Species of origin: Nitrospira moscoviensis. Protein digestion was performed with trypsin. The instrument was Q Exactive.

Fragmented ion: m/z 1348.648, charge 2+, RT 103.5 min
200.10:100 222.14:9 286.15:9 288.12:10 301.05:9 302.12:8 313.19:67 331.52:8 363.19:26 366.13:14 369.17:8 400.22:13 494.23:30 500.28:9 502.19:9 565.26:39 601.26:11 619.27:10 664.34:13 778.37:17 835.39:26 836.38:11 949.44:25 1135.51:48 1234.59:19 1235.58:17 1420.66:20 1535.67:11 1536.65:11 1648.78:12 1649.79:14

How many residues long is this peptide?
24 residues long.

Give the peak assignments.
ion	m/z
y3 +SEK	363.19
y4 +M	494.23
y5 +A	565.26
y6 +V	664.34
y7 +N	778.37
y8 +G	835.39
y9 +N	949.44
y10 +W	1135.51
y11 +V	1234.59
y12 +W	1420.66
y13 +D	1535.67
y14 +L	1648.78
b2 +AQ	200.10
b3 +I	313.19
internal DAT	288.12
internal SYD	366.13
y14 M+1	1649.79

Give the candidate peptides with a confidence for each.
  AQIVSYDATVLDWVWNGNVAMSEK (prob. 99%)

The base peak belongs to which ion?
m/z 200.10 is assigned as b2, that is, the first 2 residues (AQ), charge 1+.

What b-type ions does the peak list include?
b2 and b3.